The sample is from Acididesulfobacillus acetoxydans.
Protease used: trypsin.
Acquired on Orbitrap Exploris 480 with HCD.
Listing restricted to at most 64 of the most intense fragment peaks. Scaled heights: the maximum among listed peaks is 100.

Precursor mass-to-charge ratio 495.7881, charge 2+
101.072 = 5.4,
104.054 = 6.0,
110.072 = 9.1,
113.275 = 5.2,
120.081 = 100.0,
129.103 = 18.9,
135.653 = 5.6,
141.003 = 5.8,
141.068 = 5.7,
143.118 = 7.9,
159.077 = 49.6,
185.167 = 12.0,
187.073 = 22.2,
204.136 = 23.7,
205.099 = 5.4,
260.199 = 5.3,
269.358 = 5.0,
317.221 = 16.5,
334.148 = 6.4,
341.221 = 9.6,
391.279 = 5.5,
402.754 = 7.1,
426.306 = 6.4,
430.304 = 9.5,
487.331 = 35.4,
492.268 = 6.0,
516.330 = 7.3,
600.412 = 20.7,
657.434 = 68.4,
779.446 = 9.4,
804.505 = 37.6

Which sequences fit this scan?
1. DAFGLGLLGK - 99%

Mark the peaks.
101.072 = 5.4 none,
104.054 = 6.0 none,
110.072 = 9.1 none,
113.275 = 5.2 none,
120.081 = 100.0 imm F,
129.103 = 18.9 y1-H2O,
135.653 = 5.6 none,
141.003 = 5.8 none,
141.068 = 5.7 none,
143.118 = 7.9 none,
159.077 = 49.6 a2,
185.167 = 12.0 none,
187.073 = 22.2 b2,
204.136 = 23.7 y2,
205.099 = 5.4 internal-FG,
260.199 = 5.3 none,
269.358 = 5.0 none,
317.221 = 16.5 y3,
334.148 = 6.4 none,
341.221 = 9.6 internal-GLGL,
391.279 = 5.5 none,
402.754 = 7.1 y8^2,
426.306 = 6.4 none,
430.304 = 9.5 y4,
487.331 = 35.4 y5,
492.268 = 6.0 none,
516.330 = 7.3 none,
600.412 = 20.7 y6,
657.434 = 68.4 y7,
779.446 = 9.4 none,
804.505 = 37.6 y8

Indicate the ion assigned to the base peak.
The peak at m/z 120.081 is the ion imm F, which here means the immonium ion of phenylalanine.

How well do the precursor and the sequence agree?
Computed m/z 495.7846, giving +7.1 ppm error.

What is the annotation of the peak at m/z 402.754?
The signal at m/z 402.754 is annotated y8^2: the last 8 residues (FGLGLLGK), charge 2+.